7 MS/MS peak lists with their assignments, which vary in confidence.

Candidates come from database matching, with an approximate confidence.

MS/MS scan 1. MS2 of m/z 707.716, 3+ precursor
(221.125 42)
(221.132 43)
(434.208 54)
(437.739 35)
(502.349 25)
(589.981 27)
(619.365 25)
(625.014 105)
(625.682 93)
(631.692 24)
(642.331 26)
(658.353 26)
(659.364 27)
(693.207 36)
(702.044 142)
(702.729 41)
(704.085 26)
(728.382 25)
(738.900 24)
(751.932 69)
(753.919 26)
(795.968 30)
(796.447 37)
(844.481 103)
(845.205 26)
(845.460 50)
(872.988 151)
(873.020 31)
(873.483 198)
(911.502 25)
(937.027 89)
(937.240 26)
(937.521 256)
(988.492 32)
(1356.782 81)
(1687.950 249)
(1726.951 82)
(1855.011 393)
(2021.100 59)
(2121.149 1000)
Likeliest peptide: TFQGPPHGIQVE(cam)RDKLNK (0.15); or TFQGPPHGIQVERD(cam)KLNK (0.10); or TFQGPPHGIQVERDK(cam)LNK (0.10)
The doubt is over which residue is modified.
Precursor neutral mass: 2120.126 Da
Fragment assignments under the best match:
| m/z | ion |
|---|---|
| 221.132 | a2 |
| 434.208 | b4 |
| 502.349 | y4 |
| 625.014 | y16+++ |
| 702.044 | p-NH3+++ |
| 738.900 | y12-NH3++ |
| 844.481 | y14++ |
| 872.988 | y15++ |
| 873.483 | y15++ isotope |
| 937.027 | y16++ |
| 1356.782 | y11 |
| 1687.950 | y14 |
| 1726.951 | y15-H2O |
| 1855.011 | y16-H2O |
| 2121.149 | p |

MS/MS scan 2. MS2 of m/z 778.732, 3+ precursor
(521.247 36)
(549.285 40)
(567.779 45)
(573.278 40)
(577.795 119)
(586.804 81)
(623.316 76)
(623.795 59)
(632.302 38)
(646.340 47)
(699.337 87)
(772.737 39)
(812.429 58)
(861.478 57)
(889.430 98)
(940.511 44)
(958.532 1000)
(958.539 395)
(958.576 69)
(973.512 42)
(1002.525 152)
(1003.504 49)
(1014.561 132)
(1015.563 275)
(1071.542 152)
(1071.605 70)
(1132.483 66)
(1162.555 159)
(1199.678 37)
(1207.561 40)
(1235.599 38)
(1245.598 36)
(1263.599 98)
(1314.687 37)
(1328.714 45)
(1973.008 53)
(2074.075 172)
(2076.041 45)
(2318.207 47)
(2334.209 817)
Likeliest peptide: LFTFHAD(cam)IC(cam)TLPDTEKQIK (0.25); or LFTFH(cam)ADIC(cam)TLPDTEKQIK (0.05); or (cam)-LFTFHADIC(cam)TLPDTEKQIK (0.05)
The doubt is over which residue is modified.
Precursor neutral mass: 2333.174 Da
Fragment assignments under the best match:
| m/z | ion |
|---|---|
| 632.302 | b10++ |
| 646.340 | b5 |
| 699.337 | PDTEKQ internal |
| 772.737 | p-H2O+++ |
| 861.478 | y7 |
| 889.430 | b7 |
| 940.511 | y8-H2O |
| 958.532 | y8 |
| 1002.525 | b8 |
| 1162.555 | b9 |
| 1235.599 | a10 |
| 1245.598 | b10-H2O |
| 1263.599 | b10 |
| 1314.687 | y11-H2O |
| 1973.008 | y16 |
| 2334.209 | p |

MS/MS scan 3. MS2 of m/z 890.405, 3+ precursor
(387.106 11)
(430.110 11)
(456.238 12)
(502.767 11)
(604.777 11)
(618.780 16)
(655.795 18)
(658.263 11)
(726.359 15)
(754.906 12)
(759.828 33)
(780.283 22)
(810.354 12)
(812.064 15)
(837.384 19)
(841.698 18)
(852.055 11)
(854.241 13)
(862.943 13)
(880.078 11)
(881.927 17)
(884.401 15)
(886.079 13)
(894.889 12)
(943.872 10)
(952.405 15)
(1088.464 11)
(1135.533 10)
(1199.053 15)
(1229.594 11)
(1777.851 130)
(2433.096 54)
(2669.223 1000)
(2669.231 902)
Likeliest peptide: no peptide assigned
Precursor neutral mass: 2668.193 Da

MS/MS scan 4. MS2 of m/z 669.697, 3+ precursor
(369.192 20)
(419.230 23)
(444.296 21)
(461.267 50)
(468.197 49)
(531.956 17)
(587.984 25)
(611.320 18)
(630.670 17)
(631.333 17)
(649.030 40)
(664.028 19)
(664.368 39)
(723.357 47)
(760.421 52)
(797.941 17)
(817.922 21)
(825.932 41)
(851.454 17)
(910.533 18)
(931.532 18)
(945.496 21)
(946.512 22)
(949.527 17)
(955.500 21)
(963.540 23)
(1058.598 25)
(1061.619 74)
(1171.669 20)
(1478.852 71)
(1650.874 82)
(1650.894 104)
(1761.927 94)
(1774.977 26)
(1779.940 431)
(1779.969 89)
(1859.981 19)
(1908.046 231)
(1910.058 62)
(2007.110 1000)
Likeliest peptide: VKEGDH(cam)IIIGQC(cam)RPLSK (0.35); or VKEGDH(cam)LIIGQC(cam)RPLSK (0.35)
Leucine and isoleucine cannot be told apart here.
Precursor neutral mass: 2006.069 Da
Fragment assignments under the best match:
| m/z | ion |
|---|---|
| 444.296 | y4 |
| 664.028 | p-NH3+++ |
| 664.368 | p-NH3+++ isotope |
| 723.357 | b6 |
| 760.421 | y6 |
| 825.932 | y14++ |
| 945.496 | y8 |
| 949.527 | b8 |
| 1058.598 | y9 |
| 1171.669 | y10 |
| 1478.852 | y12 |
| 1650.874 | y14 |
| 1761.927 | y15-H2O |
| 1779.940 | y15 |
| 1908.046 | y16 |
| 2007.110 | p |

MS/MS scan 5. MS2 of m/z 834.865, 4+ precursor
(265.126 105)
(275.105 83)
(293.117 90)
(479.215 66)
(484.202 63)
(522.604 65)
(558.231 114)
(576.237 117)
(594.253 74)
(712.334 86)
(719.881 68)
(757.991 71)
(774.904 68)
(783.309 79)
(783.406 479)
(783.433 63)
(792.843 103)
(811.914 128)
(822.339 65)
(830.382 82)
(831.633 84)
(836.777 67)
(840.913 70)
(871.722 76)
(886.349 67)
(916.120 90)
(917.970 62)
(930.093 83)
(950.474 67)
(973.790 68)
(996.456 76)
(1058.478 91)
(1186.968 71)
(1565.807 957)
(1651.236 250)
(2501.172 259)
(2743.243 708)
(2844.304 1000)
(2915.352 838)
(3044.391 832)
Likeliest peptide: EYEATLEEC(cam)C(cam)AK(cam)DDPHAC(cam)YSTVFDKLK (0.15); or EYEATLE(cam)EC(cam)C(cam)AKDDPHAC(cam)YSTVFDKLK (0.05); or EYEATLEE(cam)C(cam)C(cam)AKDDPHAC(cam)YSTVFDKLK (0.05); or EYEATLEEC(cam)C(cam)AKD(cam)DPHAC(cam)YSTVFDKLK (0.05)
The doubt is over which residue is modified.
Precursor neutral mass: 3335.431 Da
Fragment assignments under the best match:
| m/z | ion |
|---|---|
| 265.126 | a2 |
| 275.105 | b2-H2O |
| 293.117 | b2 |
| 522.604 | y13+++ |
| 576.237 | b5-H2O |
| 594.253 | b5 |
| 774.904 | y13-NH3++ |
| 783.406 | y13++ |
| 830.382 | p-H2O++++ |
| 840.913 | y14++ |
| 886.349 | b14++ |
| 1565.807 | y13 |
| 2501.172 | y20 |
| 2743.243 | y22 |
| 2844.304 | y23 |
| 2915.352 | y24 |
| 3044.391 | y25 |

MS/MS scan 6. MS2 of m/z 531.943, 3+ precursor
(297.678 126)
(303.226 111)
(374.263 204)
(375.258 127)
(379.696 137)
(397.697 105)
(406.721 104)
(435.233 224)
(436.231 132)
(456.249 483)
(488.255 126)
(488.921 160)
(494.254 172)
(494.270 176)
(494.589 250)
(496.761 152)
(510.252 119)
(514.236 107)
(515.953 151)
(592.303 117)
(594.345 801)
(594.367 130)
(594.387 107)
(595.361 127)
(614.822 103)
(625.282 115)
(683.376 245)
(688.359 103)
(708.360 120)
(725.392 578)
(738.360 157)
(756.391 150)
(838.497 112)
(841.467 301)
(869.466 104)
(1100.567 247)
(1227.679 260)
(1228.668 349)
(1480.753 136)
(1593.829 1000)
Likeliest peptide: IDHKFDLMYAK(cam)R (0.35)
Precursor neutral mass: 1592.807 Da
Fragment assignments:
| m/z | ion |
|---|---|
| 297.678 | y4++ |
| 435.233 | b7++ |
| 494.254 | y11+++ |
| 494.270 | b4 |
| 494.589 | y11+++ isotope |
| 594.345 | y4 |
| 614.822 | y9++ |
| 683.376 | y10++ |
| 708.360 | y5-NH3 |
| 725.392 | y5 |
| 738.360 | b6-H2O |
| 841.467 | a7 |
| 869.466 | b7 |
| 1100.567 | y8 |
| 1228.668 | y9 |
| 1480.753 | y11 |
| 1593.829 | p |

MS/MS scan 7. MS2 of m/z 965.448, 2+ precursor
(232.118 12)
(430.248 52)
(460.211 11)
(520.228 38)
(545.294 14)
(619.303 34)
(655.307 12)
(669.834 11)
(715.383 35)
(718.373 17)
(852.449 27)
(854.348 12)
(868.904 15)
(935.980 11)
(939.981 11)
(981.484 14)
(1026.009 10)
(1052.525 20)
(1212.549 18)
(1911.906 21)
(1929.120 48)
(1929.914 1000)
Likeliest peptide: (cam)-FWEVVC(cam)AEHGIDPTGR (0.35)
Precursor neutral mass: 1928.881 Da
Fragment assignments:
| m/z | ion |
|---|---|
| 430.248 | y4 |
| 520.228 | b3 |
| 619.303 | b4 |
| 715.383 | y7 |
| 718.373 | b5 |
| 852.449 | y8 |
| 981.484 | y9 |
| 1052.525 | y10 |
| 1212.549 | y11 |
| 1929.914 | p |

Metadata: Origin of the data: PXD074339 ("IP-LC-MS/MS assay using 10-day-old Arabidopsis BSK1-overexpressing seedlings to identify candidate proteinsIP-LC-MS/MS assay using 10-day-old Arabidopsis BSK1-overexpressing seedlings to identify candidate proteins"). The origin of the sample is Arabidopsis thaliana. Sample conditions: material: seedlings; time: 10 days; extract: anti-GFP immunoprecipitation. Enzymatic digestion was performed using trypsin. MS/MS on timsTOF Pro, fragmentation by CID.